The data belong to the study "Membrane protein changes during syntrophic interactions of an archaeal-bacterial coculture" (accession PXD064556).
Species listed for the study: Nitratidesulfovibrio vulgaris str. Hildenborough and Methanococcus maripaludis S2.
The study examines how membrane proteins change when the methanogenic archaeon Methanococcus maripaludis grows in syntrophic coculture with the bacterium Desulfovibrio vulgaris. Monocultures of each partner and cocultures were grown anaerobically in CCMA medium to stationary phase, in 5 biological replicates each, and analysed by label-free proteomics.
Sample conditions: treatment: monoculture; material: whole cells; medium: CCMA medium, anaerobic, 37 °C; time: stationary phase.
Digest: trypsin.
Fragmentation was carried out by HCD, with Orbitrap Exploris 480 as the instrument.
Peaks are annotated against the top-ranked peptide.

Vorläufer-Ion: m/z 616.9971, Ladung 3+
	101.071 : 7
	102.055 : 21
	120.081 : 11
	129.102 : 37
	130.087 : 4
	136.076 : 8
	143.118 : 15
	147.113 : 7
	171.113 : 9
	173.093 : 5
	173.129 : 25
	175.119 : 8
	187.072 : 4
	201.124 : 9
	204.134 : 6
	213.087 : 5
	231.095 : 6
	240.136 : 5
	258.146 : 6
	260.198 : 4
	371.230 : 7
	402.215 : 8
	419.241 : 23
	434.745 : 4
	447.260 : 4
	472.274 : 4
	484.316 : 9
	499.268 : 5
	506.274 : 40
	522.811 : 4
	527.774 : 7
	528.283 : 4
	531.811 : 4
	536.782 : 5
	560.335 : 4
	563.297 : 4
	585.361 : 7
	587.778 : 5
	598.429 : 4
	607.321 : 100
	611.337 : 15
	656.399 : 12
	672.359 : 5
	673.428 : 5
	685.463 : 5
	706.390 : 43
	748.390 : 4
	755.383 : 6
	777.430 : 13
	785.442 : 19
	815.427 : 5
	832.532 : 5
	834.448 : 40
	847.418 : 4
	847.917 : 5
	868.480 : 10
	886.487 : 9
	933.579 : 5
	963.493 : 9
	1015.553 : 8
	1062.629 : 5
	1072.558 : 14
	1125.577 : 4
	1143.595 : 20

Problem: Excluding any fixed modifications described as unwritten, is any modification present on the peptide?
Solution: No, nothing to report.

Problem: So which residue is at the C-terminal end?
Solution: R, arginine.

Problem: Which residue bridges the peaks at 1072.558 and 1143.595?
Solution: Difference 71.037, in line with alanine (A) (residue mass 71.037).

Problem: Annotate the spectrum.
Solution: y1 = 175.119, y3 = 419.241, y4 = 506.274, y5 = 607.321, y6 = 706.390, y7 = 777.430, y8 = 834.448, y9 = 963.493, b2 = 258.146, b3 = 371.230, b4 = 484.316, b5 = 585.361, b6 = 656.399, b7 = 785.442, b8 = 886.487, b10 = 1072.558, b10++ = 536.782, b11 = 1143.595, b13++ = 672.359, y3-NH3 = 402.215, b2-H2O = 240.136, b8-H2O = 868.480, b8-H2O++ = 434.745, b9-H2O++ = 499.268, b10-H2O++ = 527.774, b11-H2O = 1125.577, b11-H2O++ = 563.297, internal AV-CO = 143.118, internal AV = 171.113, internal TA = 173.093, internal VT-CO = 173.129, internal EG = 187.072, internal VT = 201.124, immonium E = 102.055, immonium F = 120.081

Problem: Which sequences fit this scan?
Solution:
* KEIITAETEGAVTSPFR	0.99

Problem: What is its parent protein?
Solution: Pyruvate carboxylase subunit B (pycB, Q6M0D1, Methanococcus maripaludis), residues 492 to 508.

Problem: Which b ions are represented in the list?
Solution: b2, b3, b4, b5, b6, b7, b8, b10, b11 and b13.